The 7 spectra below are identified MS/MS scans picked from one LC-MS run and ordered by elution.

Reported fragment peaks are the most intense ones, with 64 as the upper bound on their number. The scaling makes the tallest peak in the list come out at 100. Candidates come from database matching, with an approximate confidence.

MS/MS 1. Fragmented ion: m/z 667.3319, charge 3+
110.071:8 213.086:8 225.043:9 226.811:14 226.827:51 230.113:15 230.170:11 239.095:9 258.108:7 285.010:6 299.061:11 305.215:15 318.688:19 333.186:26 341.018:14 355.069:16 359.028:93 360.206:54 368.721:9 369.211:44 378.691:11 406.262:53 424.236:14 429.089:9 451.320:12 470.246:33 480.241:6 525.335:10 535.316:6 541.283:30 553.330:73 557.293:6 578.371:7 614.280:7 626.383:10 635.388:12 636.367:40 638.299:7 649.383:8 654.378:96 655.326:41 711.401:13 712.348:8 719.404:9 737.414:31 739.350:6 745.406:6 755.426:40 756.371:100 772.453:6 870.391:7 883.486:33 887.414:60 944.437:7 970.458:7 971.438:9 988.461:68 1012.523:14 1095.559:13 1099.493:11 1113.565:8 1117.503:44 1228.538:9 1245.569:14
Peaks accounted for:
imm H: 110.071
int(TQ): 230.113
int(QE): 258.108
whole tag: 305.215
y3: 333.186
y7++: 378.691
b1: 406.262
y4: 470.246
a2: 525.335
b2-H2O: 535.316
y5: 541.283
b2: 553.330
y11-H2O++: 614.280
a3: 626.383
b3-H2O: 636.367
y6-NH3: 638.299
b3: 654.378
y6: 655.326
b4-H2O: 737.414
y7-NH3: 739.350
b4: 755.426
y7: 756.371
y8-NH3: 870.391
b5: 883.486
y8: 887.414
y9-H2O: 970.458
y9-NH3: 971.438
y9: 988.461
b6: 1012.523
b7-H2O: 1095.559
y10-H2O: 1099.493
b7: 1113.565
y10: 1117.503
y11-NH3: 1228.538
y11: 1245.569
First choice: [+304.2071]-TFTTQETMTNAHSAR [0.99]

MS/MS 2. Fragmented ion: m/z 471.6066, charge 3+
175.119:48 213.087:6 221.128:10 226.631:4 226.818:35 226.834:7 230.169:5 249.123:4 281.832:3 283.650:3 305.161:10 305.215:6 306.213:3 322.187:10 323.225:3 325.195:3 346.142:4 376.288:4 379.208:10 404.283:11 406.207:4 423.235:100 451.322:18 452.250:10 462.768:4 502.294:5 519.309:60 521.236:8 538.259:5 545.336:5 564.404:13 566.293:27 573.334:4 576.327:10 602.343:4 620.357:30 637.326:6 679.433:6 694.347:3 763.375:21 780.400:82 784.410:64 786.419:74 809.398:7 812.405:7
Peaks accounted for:
whole tag: 305.215
y1: 451.322
b1: 452.250
b2-CH4SO: 502.294
y2: 564.404
b2: 566.293
b3-CH4SO: 573.334
b3: 637.326
y3: 679.433
First choice: [+304.2071]-M[+15.9949]NAPDIK[+304.2071] [0.90]

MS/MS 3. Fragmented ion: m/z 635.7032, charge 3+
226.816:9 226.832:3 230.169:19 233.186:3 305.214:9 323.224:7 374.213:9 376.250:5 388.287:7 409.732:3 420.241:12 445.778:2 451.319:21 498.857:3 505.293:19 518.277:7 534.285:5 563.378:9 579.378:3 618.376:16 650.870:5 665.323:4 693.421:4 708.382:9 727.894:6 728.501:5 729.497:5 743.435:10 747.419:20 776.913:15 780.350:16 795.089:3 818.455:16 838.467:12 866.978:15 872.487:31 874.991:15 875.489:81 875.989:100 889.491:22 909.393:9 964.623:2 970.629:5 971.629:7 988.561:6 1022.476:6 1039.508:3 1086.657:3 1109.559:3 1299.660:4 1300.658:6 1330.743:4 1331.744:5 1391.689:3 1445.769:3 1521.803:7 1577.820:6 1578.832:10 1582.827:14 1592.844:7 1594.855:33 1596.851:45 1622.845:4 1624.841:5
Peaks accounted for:
whole tag: 305.214
b1: 420.241
y1: 451.319
y3++: 498.857
b2: 534.285
y4++: 563.378
b3: 665.323
b7++: 727.894
y7++: 743.435
b4: 780.350
b5: 909.393
b6: 1022.476
First choice: [+304.2071]-DNMDELK[+304.2071]K[+304.2071] [0.90]

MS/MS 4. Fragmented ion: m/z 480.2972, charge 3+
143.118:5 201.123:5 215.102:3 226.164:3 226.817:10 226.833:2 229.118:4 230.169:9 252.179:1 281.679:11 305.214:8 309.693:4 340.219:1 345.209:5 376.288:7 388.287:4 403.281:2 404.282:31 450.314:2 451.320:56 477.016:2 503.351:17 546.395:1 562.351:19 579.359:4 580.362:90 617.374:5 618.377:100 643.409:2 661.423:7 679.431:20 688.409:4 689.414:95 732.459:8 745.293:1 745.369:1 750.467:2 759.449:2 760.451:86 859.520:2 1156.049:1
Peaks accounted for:
int(VE-CO): 201.123
int(VD): 215.102
y1++: 226.164
int(VE): 229.118
y2-H2O++: 281.679
whole tag: 305.214
y3++: 340.219
a1: 376.288
b1: 404.282
y1: 451.320
b2: 503.351
y2-H2O: 562.351
y2: 580.362
b3: 618.377
y3-H2O: 661.423
y3: 679.431
b4: 689.414
y4-H2O: 732.459
y4: 750.467
b5: 760.451
b6: 859.520
First choice: [+304.2071]-VVDAAVEK[+304.2071] [0.99]

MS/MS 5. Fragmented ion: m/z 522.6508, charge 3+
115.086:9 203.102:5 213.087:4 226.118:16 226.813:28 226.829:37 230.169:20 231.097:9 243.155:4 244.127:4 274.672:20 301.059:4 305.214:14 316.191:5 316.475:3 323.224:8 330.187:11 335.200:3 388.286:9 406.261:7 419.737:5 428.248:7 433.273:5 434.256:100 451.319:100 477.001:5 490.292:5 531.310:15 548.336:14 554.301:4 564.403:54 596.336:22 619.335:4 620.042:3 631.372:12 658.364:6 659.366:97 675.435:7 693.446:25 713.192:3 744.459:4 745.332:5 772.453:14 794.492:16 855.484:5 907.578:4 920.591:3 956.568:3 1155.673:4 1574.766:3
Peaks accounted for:
int(TE-CO): 203.102
int(TE-H2O): 213.087
int(PQ): 226.118
int(TE): 231.097
whole tag: 305.214
a1: 406.261
b1: 434.256
y1: 451.319
b2: 531.310
y2: 564.403
a3: 631.372
b3: 659.366
y3-H2O: 675.435
y3: 693.446
a4: 744.459
b4: 772.453
y4: 794.492
b5-H2O: 855.484
y5: 907.578
First choice: [+304.2071]-EPQLTELK[+304.2071] [0.99]

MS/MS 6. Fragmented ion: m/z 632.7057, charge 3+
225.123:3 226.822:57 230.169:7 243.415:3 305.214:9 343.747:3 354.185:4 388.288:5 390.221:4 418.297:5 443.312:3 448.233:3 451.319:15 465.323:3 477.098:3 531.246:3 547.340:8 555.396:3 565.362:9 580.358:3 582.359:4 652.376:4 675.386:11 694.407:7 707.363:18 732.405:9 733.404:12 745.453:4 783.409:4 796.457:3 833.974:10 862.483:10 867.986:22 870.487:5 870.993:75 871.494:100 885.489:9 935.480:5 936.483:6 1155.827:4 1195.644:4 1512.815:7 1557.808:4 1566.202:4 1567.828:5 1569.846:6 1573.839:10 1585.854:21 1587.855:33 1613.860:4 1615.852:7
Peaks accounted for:
whole tag: 305.214
b1: 418.297
y1: 451.319
b2: 547.340
y2: 565.362
y7++: 582.359
y9++: 675.386
y3: 694.407
b4: 733.404
First choice: [+304.2071]-IEGEISRIENK[+304.2071] [0.90]

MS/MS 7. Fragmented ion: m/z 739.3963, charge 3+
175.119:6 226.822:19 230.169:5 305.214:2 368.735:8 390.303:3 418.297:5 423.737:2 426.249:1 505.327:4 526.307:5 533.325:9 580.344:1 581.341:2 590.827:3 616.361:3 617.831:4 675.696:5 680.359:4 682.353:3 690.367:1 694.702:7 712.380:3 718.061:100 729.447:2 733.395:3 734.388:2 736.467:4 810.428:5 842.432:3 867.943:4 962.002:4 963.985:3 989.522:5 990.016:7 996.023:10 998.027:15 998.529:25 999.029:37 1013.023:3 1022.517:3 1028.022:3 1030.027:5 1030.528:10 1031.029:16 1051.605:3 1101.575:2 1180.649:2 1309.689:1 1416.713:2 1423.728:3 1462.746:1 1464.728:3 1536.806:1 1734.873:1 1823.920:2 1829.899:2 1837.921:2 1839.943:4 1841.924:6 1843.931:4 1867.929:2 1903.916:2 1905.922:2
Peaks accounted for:
y1: 175.119
whole tag: 305.214
y3++: 368.735
a1: 390.303
b1: 418.297
y4++: 426.249
a2: 505.327
y6++: 526.307
b2: 533.325
y7++: 590.827
b3-CH4SO: 616.361
b3: 680.359
p-CH4SO+++: 718.061
b4-CH4SO: 729.447
p-H2O+++: 733.395
y3: 736.467
y11-CH4SO++: 810.428
y11++: 842.432
b12-NH3++: 1013.023
y6: 1051.605
b7-CH4SO: 1101.575
y7: 1180.649
y8: 1309.689
b10-CH4SO: 1416.713
y9: 1423.728
y10: 1536.806
y12-CH4SO: 1734.873
First choice: [+304.2071]-LDM[+15.9949]LNEELSDK[+304.2071]ER [0.99]

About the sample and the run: Enzymatic digestion was performed using trypsin. The instrument in this experiment was Orbitrap Fusion Lumos.